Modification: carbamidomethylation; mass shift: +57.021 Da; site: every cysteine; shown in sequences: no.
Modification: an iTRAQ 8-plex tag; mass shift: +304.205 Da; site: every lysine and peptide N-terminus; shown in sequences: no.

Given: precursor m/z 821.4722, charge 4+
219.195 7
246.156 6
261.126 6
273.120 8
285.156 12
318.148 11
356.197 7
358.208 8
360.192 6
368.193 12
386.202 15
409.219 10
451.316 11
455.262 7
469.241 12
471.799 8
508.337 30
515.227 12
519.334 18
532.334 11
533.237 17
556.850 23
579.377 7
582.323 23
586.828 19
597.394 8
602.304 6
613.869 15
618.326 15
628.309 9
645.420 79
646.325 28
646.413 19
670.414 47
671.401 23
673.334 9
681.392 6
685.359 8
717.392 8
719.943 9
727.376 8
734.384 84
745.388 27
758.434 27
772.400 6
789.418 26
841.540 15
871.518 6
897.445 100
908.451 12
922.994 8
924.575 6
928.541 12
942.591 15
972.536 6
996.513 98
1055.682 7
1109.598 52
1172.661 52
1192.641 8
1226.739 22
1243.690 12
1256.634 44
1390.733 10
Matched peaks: 451.316 y1 +K; 508.337 y2 +G; 671.401 y3 +Y; 758.434 y4 +S; 871.518 y5 +L; 928.541 y6 +G; 1172.661 y8 +PF; 586.828 y8^2+; 1243.690 y9 +A; 1390.733 y10 +M[Oxidation]; 922.994 y16^2+; 972.536 y17^2+ +V; 532.334 b2 +NL; 645.420 b3 +I; 841.540 b5 +PV; 942.591 b6 +T; 1055.682 b7 +L; 1226.739 b9 +GN; 246.156 y2-17^2+; 772.400 y12-17^2+; 924.575 b6-18; 285.156 internal-LGN; 318.148 internal-AVM[Oxidation]; 386.202 internal-TLGN; 582.323 internal-PVTLGN
Sequence: NLIPVTLGNIVGGAVAVM[Oxidation]APFGLSYGK
Assignment confidence: confident
Chemical formula: C137[13C]14H248N36[15N]2O40S | Calculated monoisotopic mass: 3281.8671 Da | Precursor error: -2.3 ppm | Matched intensity: 35% | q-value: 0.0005 | Protein's organism: Phaeodactylum tricornutum | Precursor neutral mass: 3281.860 Da | Order not shown by the fragments: N1-L2, P4-V5, G8-N9, G12-V17, P20-F21

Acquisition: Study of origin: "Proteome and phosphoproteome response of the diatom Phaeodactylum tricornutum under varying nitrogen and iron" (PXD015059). Sampled organism(s): Phaeodactylum tricornutum. Experimental condition: material: cells. enzyme=trypsin. The measurements were made on LTQ Orbitrap Velos.